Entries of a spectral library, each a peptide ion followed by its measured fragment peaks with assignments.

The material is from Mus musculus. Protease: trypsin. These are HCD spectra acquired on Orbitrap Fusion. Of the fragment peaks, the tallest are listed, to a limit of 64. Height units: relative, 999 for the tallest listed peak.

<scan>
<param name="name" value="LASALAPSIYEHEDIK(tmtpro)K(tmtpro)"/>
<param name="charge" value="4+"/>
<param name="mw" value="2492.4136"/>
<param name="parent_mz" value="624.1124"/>
<peak_mz>110.071 136.076 157.097 157.134 159.076 167.082 173.496 173.505 185.092 185.129 201.124 212.103 227.139 230.114 230.170 254.150 256.130 267.109 272.161 280.166 297.193 298.177 305.215 315.203 323.226 325.188 343.198 369.214 388.288 404.285 433.245 442.316 450.742 451.321 459.951 498.857 518.327 552.370 556.372 557.322 595.015 620.392 620.893 649.351 650.369 656.042 656.376 680.055 689.422 753.944 834.394 835.476 892.019 903.492 903.991 935.533 942.018 971.410 983.557 984.060 1019.578 1217.702 1240.786 1805.978</peak_mz>
<rel>202 152 77 543 181 122 305 115 202 527 66 166 108 105 102 279 72 70 448 119 75 195 131 86 79 190 204 72 71 64 73 89 67 522 139 151 94 72 199 85 150 123 377 67 116 104 999 398 627 314 76 447 68 95 148 154 66 117 74 538 126 66 68 71</rel>
<ion>"imm H" "imm Y" "internal PS-CO" "a2" "internal AS" "internal PS-H2O" "" "" "internal PS" "b2" "internal SI" "internal ASA-H2O" "" "internal ASA" "" "b3-H2O" "internal APS" "internal EH" "b3" "internal PSI-H2O" "" "internal PSI" "whole tag" "a4" "" "b4-H2O" "b4" "internal LAPS" "" "" "" "y2 2+" "" "y1" "y6 3+" "y3 2+" "" "" "y4 2+" "y8 3+" "y9 3+" "" "y5 2+" "" "" "" "y11 3+" "y12 3+" "y6 2+" "y7 2+" "" "y8 2+" "y9 2+" "" "" "y10 2+" "" "" "" "y11 2+" "y12 2+" "" "y5" ""</ion>
</scan>
P(correct): 99%

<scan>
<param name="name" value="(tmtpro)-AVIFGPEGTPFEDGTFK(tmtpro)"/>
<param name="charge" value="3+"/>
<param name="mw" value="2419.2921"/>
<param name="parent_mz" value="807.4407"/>
<peak_mz>102.055 120.081 136.076 140.037 155.082 173.495 173.505 177.341 181.097 199.108 201.367 215.423 217.134 227.103 230.171 245.129 284.125 288.096 305.216 339.203 341.148 353.508 374.171 375.252 376.253 418.305 420.200 447.326 451.323 475.322 476.899 477.010 477.094 487.261 489.200 520.763 522.810 560.411 579.381 588.407 598.391 604.229 613.825 622.831 629.259 637.385 699.438 707.483 735.475 738.343 756.460 791.499 792.498 800.488 811.451 871.487 998.527 1000.532 1018.599 1044.602 1075.609 1176.661 1244.654 1814.737</peak_mz>
<rel>53 236 193 57 151 710 369 59 80 98 70 58 276 216 122 172 240 63 90 84 78 64 117 67 326 66 79 74 596 619 88 72 69 71 93 68 71 108 106 999 400 70 74 153 83 69 146 83 506 72 280 80 637 144 68 245 97 191 136 101 98 178 275 75</rel>
<ion>"imm E" "imm F" "" "" "internal GP" "" "" "" "internal TP-H2O" "internal TP" "" "" "internal PF-CO" "internal PE" "" "internal PF" "internal GPE" "" "whole tag" "" "internal GPEG" "" "internal PFE" "" "b1" "" "" "a2" "y1" "b2" "" "" "" "" "internal PFED" "" "" "a3" "" "b3" "y2" "" "y8-H2O 2+" "y8 2+" "" "" "y3" "a4" "b4" "" "y4" "" "b5" "" "" "y5" "" "y6" "b7" "" "b8" "b9" "y8" ""</ion>
</scan>
P(correct): 99%

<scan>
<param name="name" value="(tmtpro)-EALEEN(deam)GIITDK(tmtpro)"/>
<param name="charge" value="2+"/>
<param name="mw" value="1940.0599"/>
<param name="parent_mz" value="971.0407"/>
<peak_mz>104.648 110.071 110.921 112.498 114.785 117.238 118.648 120.081 143.726 159.493 162.583 167.837 173.493 173.503 175.119 200.204 213.662 218.469 230.114 230.171 232.177 233.181 305.216 309.057 343.107 388.289 414.144 418.303 434.258 451.322 477.532 477.566 505.297 522.359 541.669 566.349 588.407 614.385 618.378 667.395 669.855 686.815 747.425 761.454 780.482 805.953 840.455 900.486 937.834 938.165 947.516 962.037 991.492 1048.512 1096.621 1144.797 1161.596 1233.254 1274.681 1417.808 1779.947 1785.954</peak_mz>
<rel>68 75 65 75 70 69 74 128 91 89 105 93 328 977 126 101 85 96 115 455 120 174 507 125 175 169 119 218 439 999 224 135 397 202 109 128 177 214 283 278 126 136 225 191 198 141 193 141 245 191 270 194 416 270 134 121 317 139 186 150 258 161</rel>
<ion>"" "" "" "" "" "" "" "" "" "" "" "" "" "" "" "" "" "" "" "" "" "" "whole tag" "" "" "" "" "" "b1" "y1" "" "" "b2" "" "" "y2" "" "" "b3" "y3" "" "" "b4" "" "y4" "" "" "" "" "" "" "precursor-H2O 2+" "b6" "b7" "" "" "b8" "" "b9" "" "" ""</ion>
</scan>
P(correct): 98%

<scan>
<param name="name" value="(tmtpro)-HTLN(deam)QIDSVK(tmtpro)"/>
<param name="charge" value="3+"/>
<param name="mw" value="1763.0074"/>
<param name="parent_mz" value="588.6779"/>
<peak_mz>101.071 110.071 120.081 159.113 173.497 173.506 187.144 197.129 207.643 214.156 215.139 221.641 229.119 230.171 244.093 249.099 249.162 250.152 258.168 263.160 272.165 292.697 305.216 305.705 312.157 314.710 319.702 323.225 328.707 340.151 377.215 385.726 386.221 394.734 414.280 418.300 427.248 436.253 441.246 442.275 450.251 450.321 451.322 476.934 477.003 492.793 499.297 525.312 533.328 543.323 550.391 564.809 577.960 598.815 599.313 637.423 656.406 690.301 733.440 752.450 771.434 788.457 865.534 899.493</peak_mz>
<rel>116 158 48 46 423 67 38 50 93 49 53 194 56 75 115 42 70 53 104 277 387 63 171 129 57 125 172 88 116 45 191 44 999 488 121 43 38 220 87 384 539 38 923 48 41 51 123 113 45 248 262 61 52 43 46 400 134 40 51 580 417 40 100 135</rel>
<ion>"imm Q" "imm H" "" "" "" "" "internal TL-CO" "internal TL-H2O" "" "" "internal TL" "b1 2+" "internal LN(deam)" "" "internal N(deam)Q" "" "" "" "" "b2-H2O 2+" "b2 2+" "" "whole tag" "" "" "" "b3-H2O 2+" "" "b3 2+" "" "b4-H2O 2+" "" "b4 2+" "" "a1" "" "" "" "b5-H2O 2+" "b1" "b5 2+" "" "y1" "" "" "" "" "b2-H2O" "" "b2" "y2" "" "" "b8-H2O 2+" "b8-NH3 2+" "y3" "b3" "" "" "y4" "b4" "" "y5" "b5"</ion>
</scan>
P(correct): 99%